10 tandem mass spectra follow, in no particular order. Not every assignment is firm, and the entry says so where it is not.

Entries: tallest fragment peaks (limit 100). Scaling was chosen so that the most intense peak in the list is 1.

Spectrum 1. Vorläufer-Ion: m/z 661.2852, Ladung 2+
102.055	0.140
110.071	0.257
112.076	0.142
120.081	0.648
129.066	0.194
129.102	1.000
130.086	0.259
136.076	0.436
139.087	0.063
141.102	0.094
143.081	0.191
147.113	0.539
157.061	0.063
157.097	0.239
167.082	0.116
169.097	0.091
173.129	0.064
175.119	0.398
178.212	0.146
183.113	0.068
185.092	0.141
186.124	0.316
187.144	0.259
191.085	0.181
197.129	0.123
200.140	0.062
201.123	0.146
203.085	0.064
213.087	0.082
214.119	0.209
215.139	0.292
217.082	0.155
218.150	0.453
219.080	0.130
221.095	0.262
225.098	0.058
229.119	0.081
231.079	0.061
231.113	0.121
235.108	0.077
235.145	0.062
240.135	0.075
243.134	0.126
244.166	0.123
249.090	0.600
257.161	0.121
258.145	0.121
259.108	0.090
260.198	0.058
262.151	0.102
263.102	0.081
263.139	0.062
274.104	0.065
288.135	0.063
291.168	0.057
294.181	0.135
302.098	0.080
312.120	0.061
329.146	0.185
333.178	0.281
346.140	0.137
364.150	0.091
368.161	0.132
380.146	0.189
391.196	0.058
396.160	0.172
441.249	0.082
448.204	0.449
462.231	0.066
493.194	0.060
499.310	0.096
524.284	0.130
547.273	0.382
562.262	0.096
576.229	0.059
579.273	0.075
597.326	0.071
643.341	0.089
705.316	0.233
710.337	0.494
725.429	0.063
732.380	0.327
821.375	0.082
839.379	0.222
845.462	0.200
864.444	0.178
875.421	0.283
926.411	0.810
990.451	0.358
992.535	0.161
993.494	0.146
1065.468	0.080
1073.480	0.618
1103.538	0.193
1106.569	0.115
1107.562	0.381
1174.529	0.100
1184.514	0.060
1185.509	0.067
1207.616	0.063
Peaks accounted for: 147.113 y1, 218.150 y2, 333.178 y3, 448.204 y4, 547.273 y5, 710.337 y6, 839.379 y7, 926.411 y8, 1073.480 y9, 1174.529 y10, 249.090 b2, 396.160 b3, 129.102 y1-H2O, 130.086 y1-NH3, 200.140 y2-H2O, 201.123 y2-NH3, 821.375 y7-H2O, 185.092 b2-CH4SO, 231.079 b2-H2O, 221.095 a2, 368.161 a3, 302.098 internal-DDA, 346.140 internal-FSE-H2O, 364.150 internal-FSE, 380.146 internal-SEY, 493.194 internal-YVDD, 102.055 E immonium, 120.081 F immonium, 136.076 Y immonium
Best candidate: M(ox)TFSEYVDDAK (0.99)
Calculated mass: 1320.5544 Da
Precursor mass error: +1.1 ppm

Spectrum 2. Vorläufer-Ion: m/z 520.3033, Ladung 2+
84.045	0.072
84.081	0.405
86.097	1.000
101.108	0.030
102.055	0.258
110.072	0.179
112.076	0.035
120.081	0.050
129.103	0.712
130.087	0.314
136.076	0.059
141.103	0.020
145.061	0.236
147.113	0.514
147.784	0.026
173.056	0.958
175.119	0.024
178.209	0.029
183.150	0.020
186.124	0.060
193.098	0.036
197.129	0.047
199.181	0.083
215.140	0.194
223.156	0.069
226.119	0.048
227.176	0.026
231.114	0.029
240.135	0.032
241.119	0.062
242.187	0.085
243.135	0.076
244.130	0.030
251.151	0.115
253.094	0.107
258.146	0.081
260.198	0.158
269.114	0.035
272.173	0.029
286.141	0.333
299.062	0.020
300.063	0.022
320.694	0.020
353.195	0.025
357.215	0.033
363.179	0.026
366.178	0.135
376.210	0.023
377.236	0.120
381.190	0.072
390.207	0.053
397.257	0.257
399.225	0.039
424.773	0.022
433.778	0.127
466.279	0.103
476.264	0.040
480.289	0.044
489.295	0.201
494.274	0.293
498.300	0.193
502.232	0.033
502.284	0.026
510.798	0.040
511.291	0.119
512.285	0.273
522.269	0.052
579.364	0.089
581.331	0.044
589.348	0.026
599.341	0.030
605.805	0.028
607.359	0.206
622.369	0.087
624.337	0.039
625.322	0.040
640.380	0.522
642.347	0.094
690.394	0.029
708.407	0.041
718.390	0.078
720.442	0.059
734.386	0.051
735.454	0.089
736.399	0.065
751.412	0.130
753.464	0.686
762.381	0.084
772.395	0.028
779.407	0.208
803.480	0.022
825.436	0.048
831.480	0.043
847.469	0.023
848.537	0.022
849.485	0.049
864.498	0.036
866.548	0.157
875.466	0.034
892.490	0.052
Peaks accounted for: 147.113 y1, 260.198 y2, 397.257 y3, 512.285 y4, 640.380 y5, 320.694 y5++, 753.464 y6, 377.236 y6++, 866.548 y7, 433.778 y7++, 129.103 y1-H2O, 130.087 y1-NH3, 242.187 y2-H2O, 494.274 y4-H2O, 622.369 y5-H2O, 735.454 y6-H2O, 848.537 y7-H2O, 424.773 y7-H2O++, 199.181 internal-IL-CO, 223.156 internal-HI-CO, 227.176 internal-IL, 244.130 internal-KD, 251.151 internal-HI, 253.094 internal-DH, 357.215 internal-LKD, 366.178 internal-DHI, 381.190 internal-KDH, 84.045 E-H2O immonium, 84.081 K-NH3 immonium, 86.097 L/I immonium, 101.108 K immonium, 102.055 E immonium, 110.072 H immonium
Best candidate: (ac)-EILKDHIK at M+2 (0.90)
Calculated mass: 1036.5917 Da

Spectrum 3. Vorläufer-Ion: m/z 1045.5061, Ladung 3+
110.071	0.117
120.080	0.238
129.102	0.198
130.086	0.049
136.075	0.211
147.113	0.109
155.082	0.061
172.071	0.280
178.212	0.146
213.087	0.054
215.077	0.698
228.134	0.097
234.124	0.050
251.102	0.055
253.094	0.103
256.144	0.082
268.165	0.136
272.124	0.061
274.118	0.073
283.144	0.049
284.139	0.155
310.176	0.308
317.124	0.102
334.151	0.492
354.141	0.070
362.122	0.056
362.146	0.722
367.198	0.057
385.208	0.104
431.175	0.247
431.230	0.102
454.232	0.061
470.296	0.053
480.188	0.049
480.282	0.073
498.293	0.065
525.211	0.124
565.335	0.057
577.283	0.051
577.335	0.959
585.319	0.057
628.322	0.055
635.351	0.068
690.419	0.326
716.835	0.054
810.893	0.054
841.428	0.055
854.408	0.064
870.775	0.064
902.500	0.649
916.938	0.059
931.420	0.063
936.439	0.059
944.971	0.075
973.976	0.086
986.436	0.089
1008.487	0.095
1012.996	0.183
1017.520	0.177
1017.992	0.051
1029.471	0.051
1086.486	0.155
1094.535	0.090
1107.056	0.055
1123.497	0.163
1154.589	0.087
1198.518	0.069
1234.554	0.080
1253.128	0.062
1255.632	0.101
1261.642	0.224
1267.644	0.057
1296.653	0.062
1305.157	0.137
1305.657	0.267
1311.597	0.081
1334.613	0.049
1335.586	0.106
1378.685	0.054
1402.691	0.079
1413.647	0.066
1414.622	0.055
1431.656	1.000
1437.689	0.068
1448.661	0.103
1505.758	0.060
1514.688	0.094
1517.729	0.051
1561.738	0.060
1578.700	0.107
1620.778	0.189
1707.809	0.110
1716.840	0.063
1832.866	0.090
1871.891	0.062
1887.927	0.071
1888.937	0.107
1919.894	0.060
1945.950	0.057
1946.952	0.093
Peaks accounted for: no assignments
Best candidate: no confident match

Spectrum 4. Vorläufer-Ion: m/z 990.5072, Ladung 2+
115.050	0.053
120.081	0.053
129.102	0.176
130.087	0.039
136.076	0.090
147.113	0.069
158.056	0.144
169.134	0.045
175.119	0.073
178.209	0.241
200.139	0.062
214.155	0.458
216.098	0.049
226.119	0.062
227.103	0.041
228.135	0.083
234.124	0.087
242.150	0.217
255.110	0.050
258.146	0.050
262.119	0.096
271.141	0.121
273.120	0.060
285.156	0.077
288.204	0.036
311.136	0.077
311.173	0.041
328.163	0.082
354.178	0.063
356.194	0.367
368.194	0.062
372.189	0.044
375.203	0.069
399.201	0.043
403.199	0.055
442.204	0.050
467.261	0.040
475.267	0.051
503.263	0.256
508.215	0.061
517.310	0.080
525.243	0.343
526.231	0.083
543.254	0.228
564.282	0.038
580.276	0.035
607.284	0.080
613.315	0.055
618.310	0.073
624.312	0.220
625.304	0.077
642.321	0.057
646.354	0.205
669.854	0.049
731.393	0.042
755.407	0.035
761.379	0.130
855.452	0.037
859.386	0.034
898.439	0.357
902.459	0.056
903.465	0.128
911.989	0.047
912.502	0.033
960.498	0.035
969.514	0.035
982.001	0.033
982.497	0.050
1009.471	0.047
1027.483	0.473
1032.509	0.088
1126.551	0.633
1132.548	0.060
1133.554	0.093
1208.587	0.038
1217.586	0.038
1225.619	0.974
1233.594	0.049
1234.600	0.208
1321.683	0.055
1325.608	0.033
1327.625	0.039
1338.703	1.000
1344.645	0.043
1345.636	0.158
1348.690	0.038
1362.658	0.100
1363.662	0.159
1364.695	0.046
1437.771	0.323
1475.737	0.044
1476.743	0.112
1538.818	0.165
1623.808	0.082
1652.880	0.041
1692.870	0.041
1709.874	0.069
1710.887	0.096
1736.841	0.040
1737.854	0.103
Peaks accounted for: 175.119 y1, 288.204 y2, 517.310 y4, 646.354 y5, 761.379 y6, 898.439 y7, 1027.483 y8, 1126.551 y9, 1225.619 y10, 613.315 y10++, 1338.703 y11, 669.854 y11++, 1437.771 y12, 1538.818 y13, 1652.880 y14, 1709.874 y15, 855.452 y15++, 911.989 y16++, 1009.471 y8-H2O, 1208.587 y10-NH3, 1321.683 y11-NH3, 982.001 precursor-NH3++, 216.098 internal-NT, 255.110 internal-GNT-H2O, 273.120 internal-GNT, 285.156 internal-LGN, 372.189 internal-GNTV, 912.502 y16++ isotope, 982.497 precursor-NH3++ isotope, 1710.887 y15 isotope
Best candidate: (ac)-N(deam)LGNTVIVVEHDEQTLR (0.99)
Calculated mass: 1978.9960 Da
Precursor mass error: +1.9 ppm

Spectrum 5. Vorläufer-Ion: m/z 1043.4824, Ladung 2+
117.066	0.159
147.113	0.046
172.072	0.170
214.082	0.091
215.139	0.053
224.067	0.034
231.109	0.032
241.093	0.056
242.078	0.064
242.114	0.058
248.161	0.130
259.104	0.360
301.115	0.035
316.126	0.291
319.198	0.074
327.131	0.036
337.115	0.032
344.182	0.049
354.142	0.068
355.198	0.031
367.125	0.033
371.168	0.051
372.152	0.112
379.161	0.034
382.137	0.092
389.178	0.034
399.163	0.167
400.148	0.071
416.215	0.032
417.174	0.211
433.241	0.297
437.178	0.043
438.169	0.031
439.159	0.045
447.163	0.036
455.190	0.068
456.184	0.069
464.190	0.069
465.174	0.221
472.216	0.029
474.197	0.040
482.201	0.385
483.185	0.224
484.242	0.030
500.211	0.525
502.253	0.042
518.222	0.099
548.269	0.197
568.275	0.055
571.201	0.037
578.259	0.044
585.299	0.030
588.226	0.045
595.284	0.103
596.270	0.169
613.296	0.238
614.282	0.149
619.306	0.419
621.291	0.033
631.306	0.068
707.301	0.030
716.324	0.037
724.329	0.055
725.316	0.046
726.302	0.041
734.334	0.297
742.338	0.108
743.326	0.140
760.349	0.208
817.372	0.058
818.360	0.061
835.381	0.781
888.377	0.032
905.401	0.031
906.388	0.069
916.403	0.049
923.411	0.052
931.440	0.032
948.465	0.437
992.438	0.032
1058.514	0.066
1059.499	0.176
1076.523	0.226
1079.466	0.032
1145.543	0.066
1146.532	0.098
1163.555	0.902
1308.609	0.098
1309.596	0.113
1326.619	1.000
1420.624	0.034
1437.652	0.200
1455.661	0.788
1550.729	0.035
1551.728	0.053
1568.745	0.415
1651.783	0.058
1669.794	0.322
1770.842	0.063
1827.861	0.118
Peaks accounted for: no assignments
Best candidate: none found

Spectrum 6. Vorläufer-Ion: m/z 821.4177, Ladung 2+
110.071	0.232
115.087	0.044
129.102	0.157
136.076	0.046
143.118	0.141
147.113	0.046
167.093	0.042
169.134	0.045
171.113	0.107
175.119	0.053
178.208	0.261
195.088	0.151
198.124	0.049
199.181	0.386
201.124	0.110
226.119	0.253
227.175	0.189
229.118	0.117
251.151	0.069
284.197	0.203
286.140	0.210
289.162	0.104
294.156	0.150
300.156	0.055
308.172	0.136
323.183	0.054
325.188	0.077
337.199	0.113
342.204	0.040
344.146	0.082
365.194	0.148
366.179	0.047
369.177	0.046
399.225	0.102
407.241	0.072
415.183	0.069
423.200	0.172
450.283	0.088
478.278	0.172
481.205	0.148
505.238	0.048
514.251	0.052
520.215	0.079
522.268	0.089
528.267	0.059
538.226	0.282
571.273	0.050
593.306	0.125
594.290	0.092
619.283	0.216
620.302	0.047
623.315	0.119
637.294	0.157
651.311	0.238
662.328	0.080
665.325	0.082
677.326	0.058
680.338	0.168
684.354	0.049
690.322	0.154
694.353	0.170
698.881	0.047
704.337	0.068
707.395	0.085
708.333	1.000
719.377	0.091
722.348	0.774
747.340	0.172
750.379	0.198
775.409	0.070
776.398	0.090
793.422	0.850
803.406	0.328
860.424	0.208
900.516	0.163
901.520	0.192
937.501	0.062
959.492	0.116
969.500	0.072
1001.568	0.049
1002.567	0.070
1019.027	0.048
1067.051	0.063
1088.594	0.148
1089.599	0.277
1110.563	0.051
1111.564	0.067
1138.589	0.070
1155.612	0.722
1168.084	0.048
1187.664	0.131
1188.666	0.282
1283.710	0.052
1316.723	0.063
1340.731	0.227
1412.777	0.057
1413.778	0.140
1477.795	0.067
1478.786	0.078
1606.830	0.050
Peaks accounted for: no assignments
Best candidate: no reliable match

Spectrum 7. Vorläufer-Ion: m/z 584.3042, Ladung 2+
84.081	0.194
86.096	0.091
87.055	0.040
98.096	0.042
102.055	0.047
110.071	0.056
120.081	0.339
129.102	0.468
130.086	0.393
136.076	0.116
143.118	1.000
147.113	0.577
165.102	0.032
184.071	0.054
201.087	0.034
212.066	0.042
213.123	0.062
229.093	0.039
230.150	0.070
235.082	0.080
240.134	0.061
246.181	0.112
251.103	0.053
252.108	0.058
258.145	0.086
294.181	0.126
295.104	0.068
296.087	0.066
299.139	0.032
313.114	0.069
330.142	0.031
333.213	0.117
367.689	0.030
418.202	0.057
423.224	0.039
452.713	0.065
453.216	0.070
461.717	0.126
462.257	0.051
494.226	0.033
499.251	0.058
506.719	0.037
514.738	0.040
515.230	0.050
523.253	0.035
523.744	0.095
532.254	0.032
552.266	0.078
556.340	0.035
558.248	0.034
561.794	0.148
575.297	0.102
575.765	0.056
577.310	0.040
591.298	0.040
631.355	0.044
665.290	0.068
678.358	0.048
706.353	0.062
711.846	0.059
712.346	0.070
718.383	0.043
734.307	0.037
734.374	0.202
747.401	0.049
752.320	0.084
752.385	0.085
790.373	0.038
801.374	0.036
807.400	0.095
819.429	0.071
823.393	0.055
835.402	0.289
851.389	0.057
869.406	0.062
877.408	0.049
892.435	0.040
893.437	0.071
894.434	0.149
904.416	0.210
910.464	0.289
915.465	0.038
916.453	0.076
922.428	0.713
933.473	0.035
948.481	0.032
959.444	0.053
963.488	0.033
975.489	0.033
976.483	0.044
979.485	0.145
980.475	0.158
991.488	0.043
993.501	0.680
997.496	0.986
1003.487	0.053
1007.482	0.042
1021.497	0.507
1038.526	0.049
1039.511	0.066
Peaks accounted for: no assignments
Best candidate: no peptide assigned

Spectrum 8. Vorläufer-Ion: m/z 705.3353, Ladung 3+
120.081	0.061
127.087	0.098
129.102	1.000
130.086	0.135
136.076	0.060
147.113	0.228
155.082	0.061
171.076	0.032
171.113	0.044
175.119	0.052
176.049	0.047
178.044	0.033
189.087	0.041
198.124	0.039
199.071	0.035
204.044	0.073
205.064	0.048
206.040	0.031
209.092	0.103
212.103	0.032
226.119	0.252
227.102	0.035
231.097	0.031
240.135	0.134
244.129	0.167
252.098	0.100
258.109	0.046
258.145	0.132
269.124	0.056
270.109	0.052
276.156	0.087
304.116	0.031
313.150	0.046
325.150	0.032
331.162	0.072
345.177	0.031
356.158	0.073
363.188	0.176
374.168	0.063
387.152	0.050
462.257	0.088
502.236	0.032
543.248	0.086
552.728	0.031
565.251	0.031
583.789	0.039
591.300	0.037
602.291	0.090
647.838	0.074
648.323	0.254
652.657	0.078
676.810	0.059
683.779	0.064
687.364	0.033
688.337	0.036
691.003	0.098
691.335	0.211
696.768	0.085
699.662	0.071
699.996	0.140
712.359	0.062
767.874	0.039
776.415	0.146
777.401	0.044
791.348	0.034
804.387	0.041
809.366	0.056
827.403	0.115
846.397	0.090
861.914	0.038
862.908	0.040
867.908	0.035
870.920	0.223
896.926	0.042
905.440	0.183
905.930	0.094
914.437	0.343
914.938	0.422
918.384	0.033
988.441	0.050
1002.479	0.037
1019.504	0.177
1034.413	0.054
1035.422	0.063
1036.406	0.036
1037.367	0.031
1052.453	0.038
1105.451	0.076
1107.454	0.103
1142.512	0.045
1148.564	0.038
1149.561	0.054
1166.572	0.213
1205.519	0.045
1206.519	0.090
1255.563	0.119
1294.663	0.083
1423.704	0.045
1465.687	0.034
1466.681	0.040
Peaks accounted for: no assignments
Best candidate: no confident match

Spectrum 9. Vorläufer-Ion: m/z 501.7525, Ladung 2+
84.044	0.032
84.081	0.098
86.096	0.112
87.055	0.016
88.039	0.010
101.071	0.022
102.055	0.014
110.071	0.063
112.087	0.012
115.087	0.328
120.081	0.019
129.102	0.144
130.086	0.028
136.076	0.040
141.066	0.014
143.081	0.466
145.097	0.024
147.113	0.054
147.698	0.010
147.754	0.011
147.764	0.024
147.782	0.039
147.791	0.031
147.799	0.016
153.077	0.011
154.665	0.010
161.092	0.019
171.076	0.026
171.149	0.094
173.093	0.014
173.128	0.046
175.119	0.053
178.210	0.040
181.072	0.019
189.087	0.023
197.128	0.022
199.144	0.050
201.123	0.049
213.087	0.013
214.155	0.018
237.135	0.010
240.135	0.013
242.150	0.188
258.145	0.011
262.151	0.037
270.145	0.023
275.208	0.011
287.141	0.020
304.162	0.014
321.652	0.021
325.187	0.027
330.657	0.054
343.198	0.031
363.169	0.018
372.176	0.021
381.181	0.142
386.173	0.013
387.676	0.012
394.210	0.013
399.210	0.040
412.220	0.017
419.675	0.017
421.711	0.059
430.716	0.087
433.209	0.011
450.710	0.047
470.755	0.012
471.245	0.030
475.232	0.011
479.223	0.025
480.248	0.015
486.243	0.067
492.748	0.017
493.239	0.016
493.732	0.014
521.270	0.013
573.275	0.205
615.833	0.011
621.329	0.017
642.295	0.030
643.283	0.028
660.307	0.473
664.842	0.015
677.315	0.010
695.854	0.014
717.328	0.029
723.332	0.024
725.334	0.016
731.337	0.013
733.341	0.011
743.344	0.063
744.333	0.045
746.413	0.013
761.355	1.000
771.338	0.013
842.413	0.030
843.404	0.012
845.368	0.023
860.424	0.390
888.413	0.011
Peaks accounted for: 175.119 y1, 262.151 y2, 399.210 y3, 486.243 y4, 573.275 y5, 287.141 y5++, 660.307 y6, 330.657 y6++, 761.355 y7, 381.181 y7++, 860.424 y8, 430.716 y8++, 642.295 y6-H2O, 643.283 y6-NH3, 321.652 y6-H2O++, 743.344 y7-H2O, 744.333 y7-NH3, 372.176 y7-H2O++, 842.413 y8-H2O, 843.404 y8-NH3, 421.711 y8-H2O++, 161.092 internal-TS-CO, 171.076 internal-TS-H2O, 173.128 internal-VT-CO, 189.087 internal-TS, 201.123 internal-VT, 110.071 H immonium, 112.087 R-NH3 immonium
Best candidate: (ac)-VVTSSSHSR at M+1 (0.90)
Calculated mass: 1000.4938 Da

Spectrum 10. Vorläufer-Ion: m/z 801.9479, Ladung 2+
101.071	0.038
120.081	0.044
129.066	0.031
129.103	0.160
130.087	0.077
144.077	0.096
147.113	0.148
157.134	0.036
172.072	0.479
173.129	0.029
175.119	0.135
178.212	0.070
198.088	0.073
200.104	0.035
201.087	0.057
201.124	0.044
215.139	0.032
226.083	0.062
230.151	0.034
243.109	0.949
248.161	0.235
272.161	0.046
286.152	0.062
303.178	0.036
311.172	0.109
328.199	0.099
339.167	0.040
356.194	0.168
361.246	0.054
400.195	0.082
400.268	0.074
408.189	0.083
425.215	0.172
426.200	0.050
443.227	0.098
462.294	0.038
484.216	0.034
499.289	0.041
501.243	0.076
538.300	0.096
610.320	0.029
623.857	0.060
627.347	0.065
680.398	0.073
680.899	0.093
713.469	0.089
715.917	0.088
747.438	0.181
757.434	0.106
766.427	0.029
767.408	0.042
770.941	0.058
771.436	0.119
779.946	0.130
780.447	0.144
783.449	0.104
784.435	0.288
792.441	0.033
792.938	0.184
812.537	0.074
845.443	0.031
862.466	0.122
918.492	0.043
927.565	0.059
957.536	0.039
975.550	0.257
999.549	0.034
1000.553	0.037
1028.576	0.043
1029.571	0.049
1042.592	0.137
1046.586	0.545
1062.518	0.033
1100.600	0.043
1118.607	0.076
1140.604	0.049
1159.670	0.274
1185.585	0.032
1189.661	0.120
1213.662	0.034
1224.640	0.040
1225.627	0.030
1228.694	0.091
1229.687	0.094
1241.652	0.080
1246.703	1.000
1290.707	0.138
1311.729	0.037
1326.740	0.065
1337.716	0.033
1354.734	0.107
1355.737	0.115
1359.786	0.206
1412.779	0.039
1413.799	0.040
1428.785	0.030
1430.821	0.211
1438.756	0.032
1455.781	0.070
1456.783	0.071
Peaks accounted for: 147.113 y1, 248.161 y2, 361.246 y3, 462.294 y4, 747.438 y6, 862.466 y7, 975.550 y8, 1046.586 y9, 1159.670 y10, 1246.703 y11, 623.857 y11++, 1359.786 y12, 680.398 y12++, 1430.821 y13, 715.917 y13++, 1140.604 b10, 1241.652 b11, 1354.734 b12, 1455.781 b13, 129.103 y1-H2O, 130.087 y1-NH3, 230.151 y2-H2O, 845.443 y7-NH3, 957.536 y8-H2O, 1028.576 y9-H2O, 1029.571 y9-NH3, 1228.694 y11-H2O, 1229.687 y11-NH3, 1413.799 y13-NH3, 1438.756 b13-NH3, 1213.662 a11, 1326.740 a12, 792.441 precursor-H2O++, 792.938 precursor-NH3++, 173.129 internal-IS-CO, 201.124 internal-IS, 215.139 internal-TL, 272.161 internal-AIS, 286.152 internal-RE, 680.899 y12++ isotope, 1355.737 b12 isotope, 1456.783 b13 isotope
Best candidate: (ac)-Q(deam)AISLAIDRETLTK at M+1 (0.90)
Calculated mass: 1600.8672 Da

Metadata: The analysed material came from Borreliella burgdorferi. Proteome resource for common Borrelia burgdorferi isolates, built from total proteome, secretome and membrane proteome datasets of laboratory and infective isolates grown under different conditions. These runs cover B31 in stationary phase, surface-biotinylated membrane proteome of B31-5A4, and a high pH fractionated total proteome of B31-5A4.